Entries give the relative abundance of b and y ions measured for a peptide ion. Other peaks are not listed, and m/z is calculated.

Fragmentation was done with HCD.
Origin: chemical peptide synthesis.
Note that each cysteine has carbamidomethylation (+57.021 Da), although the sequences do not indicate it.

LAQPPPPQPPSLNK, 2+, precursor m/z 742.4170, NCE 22
185.128 ... 2 b2; 313.187 ... 14 b3
410.240 ... 2 b4; 489.274 ... 2 y9++
537.801 ... 5 y10++; 586.327 ... 100 y11++
650.356 ... 7 y12++; 655.377 ... 6 y6
829.457 ... 3 b8; 977.541 ... 3 y9
1074.594 ... 8 y10; 1171.647 ... 26 y11

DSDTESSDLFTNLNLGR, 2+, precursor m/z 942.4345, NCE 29
175.119 ... 9 y1; 203.066 ... 18 b2
232.140 ... 28 y2; 318.093 ... 11 b3
345.224 ... 21 y3; 419.141 ... 26 b4
459.267 ... 41 y4; 548.183 ... 13 b5
572.352 ... 22 y5; 635.216 ... 13 b6
686.394 ... 31 y6; 722.247 ... 3 b7
787.442 ... 85 y7; 837.274 ... 10 b8
934.510 ... 100 y8; 950.359 ... 3 b9
1047.595 ... 44 y9; 1097.427 ... 3 b10
1162.621 ... 45 y10; 1249.654 ... 48 y11
1336.686 ... 74 y12; 1465.728 ... 22 y13

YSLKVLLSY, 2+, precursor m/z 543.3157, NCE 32
182.081 ... 100 y1; 251.103 ... 24 b2
269.113 ... 94 y2; 352.721 ... 1 b6++
364.187 ... 5 b3; 382.197 ... 3 y3
452.779 ... 2 b8++; 492.282 ... 7 b4
591.350 ... 19 b5; 594.350 ... 1 y5
704.434 ... 43 b6; 722.445 ... 9 y6
817.518 ... 29 b7; 835.529 ... 12 y7
904.550 ... 15 b8; 922.561 ... 10 y8

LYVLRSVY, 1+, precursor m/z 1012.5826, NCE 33
277.155 ... 33 b2; 376.223 ... 98 b3
489.307 ... 15 b4; 524.283 ... 18 y4
637.367 ... 18 y5; 645.408 ... 100 b5
732.440 ... 35 b6; 831.509 ... 44 b7

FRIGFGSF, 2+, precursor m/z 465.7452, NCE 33
166.086 ... 100 y1; 253.118 ... 26 y2
304.177 ... 16 b2; 310.140 ... 2 y3
383.206 ... 2 b7++; 417.261 ... 3 b3
474.282 ... 12 b4; 621.351 ... 22 b5
678.372 ... 51 b6; 765.404 ... 43 b7
783.415 ... 4 y7

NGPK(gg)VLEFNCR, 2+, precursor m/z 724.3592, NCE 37
175.119 ... 11 y1; 269.124 ... 10 b3
449.193 ... 11 y3; 596.261 ... 36 y4
610.331 ... 7 b5; 638.827 ... 34 y9++
667.338 ... 9 y10++; 725.304 ... 47 y5
838.388 ... 100 y6; 937.456 ... 76 y7
1179.594 ... 12 y8

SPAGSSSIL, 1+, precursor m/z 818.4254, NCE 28
185.092 ... 21 b2; 245.186 ... 10 y2
256.129 ... 22 b3; 313.151 ... 57 b4
400.183 ... 83 b5; 487.215 ... 43 b6
563.304 ... 17 y6; 574.247 ... 71 b7
687.331 ... 100 b8; 731.393 ... 22 y8

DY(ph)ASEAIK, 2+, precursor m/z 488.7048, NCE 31
147.113 ... 52 y1; 260.197 ... 26 y2
331.234 ... 30 y3; 359.064 ... 64 b2
430.101 ... 23 b3; 460.277 ... 15 y4
517.133 ... 5 b4; 547.309 ... 60 y5
618.346 ... 100 y6; 646.176 ... 6 b5
717.213 ... 6 b6; 861.375 ... 10 y7

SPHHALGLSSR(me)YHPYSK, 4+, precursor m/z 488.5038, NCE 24
147.113 ... 5 y1; 185.092 ... 22 b2
234.145 ... 10 y2; 247.634 ... 24 y4++
265.627 ... 7 b5++; 322.169 ... 23 b6++
350.680 ... 6 b7++; 380.193 ... 4 y9+++
407.222 ... 6 b8++; 436.895 ... 6 y11+++
459.210 ... 5 b4; 474.589 ... 6 y12+++
486.585 ... 6 b13+++; 494.261 ... 20 y4
498.268 ... 7 y13+++; 526.270 ... 6 y8++
530.247 ... 18 b5; 543.955 ... 24 y14+++
569.786 ... 36 y9++; 589.641 ... 66 y15+++
602.301 ... 7 b16+++; 621.992 ... 14 y16+++
626.328 ... 8 y10++; 654.838 ... 100 y11++
700.353 ... 5 b7; 711.380 ... 19 y12++
729.373 ... 19 b13++; 746.899 ... 14 y13++

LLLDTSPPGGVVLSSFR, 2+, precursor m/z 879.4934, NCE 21
227.175 ... 11 b2; 340.259 ... 4 b3
409.219 ... 4 y3; 455.286 ... 9 b4
496.251 ... 7 y4; 556.334 ... 11 b5
558.314 ... 37 y11++; 601.830 ... 2 y12++
609.336 ... 5 y5; 643.366 ... 37 b6
708.404 ... 4 y6; 740.419 ... 2 b7
766.409 ... 18 y15++; 1018.568 ... 11 y10
1050.583 ... 2 b11; 1115.621 ... 100 y11
1149.651 ... 2 b12; 1202.653 ... 21 y12
1262.735 ... 2 b13; 1303.700 ... 7 y13
1418.727 ... 9 y14; 1531.812 ... 2 y15

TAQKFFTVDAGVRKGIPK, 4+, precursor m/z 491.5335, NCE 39
147.113 ... 29 y1; 173.092 ... 22 b2
244.166 ... 100 y2; 301.151 ... 5 b3
357.250 ... 1 y3; 414.271 ... 1 y4
427.782 ... 5 y8++; 429.246 ... 3 b4
463.301 ... 21 y9++; 512.296 ... 4 y14+++
520.814 ... 24 y10++; 542.366 ... 1 y5
570.348 ... 10 y11++; 576.314 ... 8 b5
606.340 ... 1 b17+++; 620.872 ... 11 y12++
694.406 ... 7 y13++; 698.467 ... 2 y6
723.382 ... 3 b6; 767.941 ... 4 y14++
824.430 ... 2 b7; 831.988 ... 1 y15++
854.557 ... 5 y8; 925.594 ... 7 y9
1040.621 ... 9 y10; 1139.690 ... 3 y11
1240.737 ... 3 y12

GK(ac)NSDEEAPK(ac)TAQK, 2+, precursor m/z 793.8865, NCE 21
147.113 ... 7 y1; 228.134 ... 24 b2
275.171 ... 7 y2; 342.177 ... 12 b3
346.208 ... 15 y3; 429.209 ... 8 b4
447.256 ... 17 y4; 544.236 ... 11 b5
617.362 ... 2 y5; 673.279 ... 9 b6
680.323 ... 12 y12++; 714.414 ... 100 y6
765.376 ... 1 y13++; 802.321 ... 17 b7
873.358 ... 46 b8; 914.494 ... 20 y8
1043.537 ... 14 y9; 1140.517 ... 11 b10
1158.564 ... 12 y10; 1241.564 ... 8 b11
1245.596 ... 15 y11; 1312.602 ... 4 b12
1359.639 ... 23 y12; 1440.660 ... 5 b13

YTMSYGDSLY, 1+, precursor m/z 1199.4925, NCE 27
182.081 ... 5 y1; 265.118 ... 79 b2
295.165 ... 16 y2; 382.197 ... 9 y3
396.159 ... 43 b3; 483.191 ... 100 b4
646.254 ... 34 b5; 703.276 ... 22 b6
717.309 ... 88 y6; 804.341 ... 41 y7
818.303 ... 71 b7; 905.335 ... 62 b8
935.382 ... 22 y8; 1018.419 ... 41 b9
1036.429 ... 3 y9